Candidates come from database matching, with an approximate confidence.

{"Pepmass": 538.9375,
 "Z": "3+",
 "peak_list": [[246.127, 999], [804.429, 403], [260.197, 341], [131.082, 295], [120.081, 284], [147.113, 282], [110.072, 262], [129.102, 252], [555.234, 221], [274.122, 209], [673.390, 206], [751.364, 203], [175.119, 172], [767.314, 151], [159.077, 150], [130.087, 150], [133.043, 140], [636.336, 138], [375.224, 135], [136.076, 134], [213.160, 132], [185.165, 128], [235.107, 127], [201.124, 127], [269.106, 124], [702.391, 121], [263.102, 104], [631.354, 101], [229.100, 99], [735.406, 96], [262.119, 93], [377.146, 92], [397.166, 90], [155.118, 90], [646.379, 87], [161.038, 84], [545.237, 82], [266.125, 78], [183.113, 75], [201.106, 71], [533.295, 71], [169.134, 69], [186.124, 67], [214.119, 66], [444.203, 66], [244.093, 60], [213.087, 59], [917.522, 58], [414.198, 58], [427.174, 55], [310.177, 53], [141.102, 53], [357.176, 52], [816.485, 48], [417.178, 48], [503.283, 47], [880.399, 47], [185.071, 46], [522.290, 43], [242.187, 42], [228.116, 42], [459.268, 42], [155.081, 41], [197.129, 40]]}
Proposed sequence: SAMHQPDIVNFDLK
ID confidence: 99%
Modified residues: none
Formula: C71H111N19O22S
Theoretical neutral mass: 1613.7872 Da
Precursor error: +2.2 ppm
Intensity explained: 38%
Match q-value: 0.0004
Neutral mass: 1613.791 Da
Residues the ladder does not order: S1-A2, M3-H4, P6-D7
Fragment matches: 147.113 -> y1; 260.197 -> y2; 375.224 -> y3; 522.290 -> y4; 636.336 -> y5; 735.406 -> y6; 159.077 -> b2; 427.174 -> b4; 555.234 -> b5; 767.314 -> b7; 880.399 -> b8; 129.102 -> y1-H2O; 130.087 -> y1-NH3; 242.187 -> y2-H2O; 131.082 -> a2; 262.119 -> a3; 377.146 -> NFD internal; 397.166 -> MHQ internal; 110.072 -> imm. H; 120.081 -> imm. F

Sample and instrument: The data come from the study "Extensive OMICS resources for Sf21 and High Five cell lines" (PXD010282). The study's record names Spodoptera frugiperda and Trichoplusia ni. Sample conditions: strain: Sf21; material: cells; extract: tryptic peptides, high pH reversed-phase prefractionated; method: MaxQuant Andromeda peak list, HCD FTMS. Proteolysis: trypsin. Fragment peaks have been charge-reduced to 1+ wherever their charge could be determined.